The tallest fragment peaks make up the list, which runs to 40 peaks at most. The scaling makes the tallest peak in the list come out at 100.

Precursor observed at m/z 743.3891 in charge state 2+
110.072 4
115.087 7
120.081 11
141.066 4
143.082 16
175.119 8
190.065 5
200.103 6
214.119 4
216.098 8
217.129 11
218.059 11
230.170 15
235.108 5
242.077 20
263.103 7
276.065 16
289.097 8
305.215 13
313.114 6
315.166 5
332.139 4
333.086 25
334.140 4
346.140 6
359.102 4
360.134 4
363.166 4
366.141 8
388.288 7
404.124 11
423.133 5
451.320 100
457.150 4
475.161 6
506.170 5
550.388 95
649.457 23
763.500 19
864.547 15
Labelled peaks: {"y1 +K[TMTpro]": 451.320, "y2 +V": 550.388, "y3 +V": 649.457, "y4 +N": 763.500, "y5 +T": 864.547, "b2 +AA": 143.082, "b3 +G": 200.103, "b4 +C[Carbamidomethyl]": 360.134, "b5 +D": 475.161, "b5-H2O": 457.150, "a2": 115.087, "a4": 332.139, "int GC[Carbamidomethyl]-CO": 190.065, "int NV": 214.119, "int TN": 216.098, "int GC[Carbamidomethyl]": 218.059, "int DF-CO": 235.108, "int DF": 263.103, "int C[Carbamidomethyl]D": 276.065, "int AGC[Carbamidomethyl]": 289.097, "int TNV": 315.166, "int GC[Carbamidomethyl]D": 333.086, "int FTN": 363.166, "int AGC[Carbamidomethyl]D": 404.124, "int C[Carbamidomethyl]DF": 423.133, "imm(F)": 120.081, "cleaved tag": 305.215}
Shortlist:
1. AAGC[Carbamidomethyl]DFTNVVK[TMTpro] (high, 99%)
Chemical formula: C58[13C]7H105N15[15N]2O20S | Theoretical neutral mass: 1484.7618 Da | Precursor error: +1.2 ppm | Share of listed intensity explained: 81% | Cleavages seen: 9 of 10 | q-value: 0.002 | Organism: Homo sapiens | Neutral mass: 1484.764 Da | Order not fixed by the main ion series: none

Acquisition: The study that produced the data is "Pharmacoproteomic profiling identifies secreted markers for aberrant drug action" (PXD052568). This sample is of Homo sapiens origin. Secretome or cell samples prepared by SP3 with trypsin/LysC digestion, TMT or TMTpro labelling, and high-pH reversed-phase fractionation. Nano-LC C18 (50 cm) separation, data-dependent HCD on Q Exactive or Orbitrap Fusion Lumos. Sample details: strain: HepaRG. The digest was prepared with trypsin.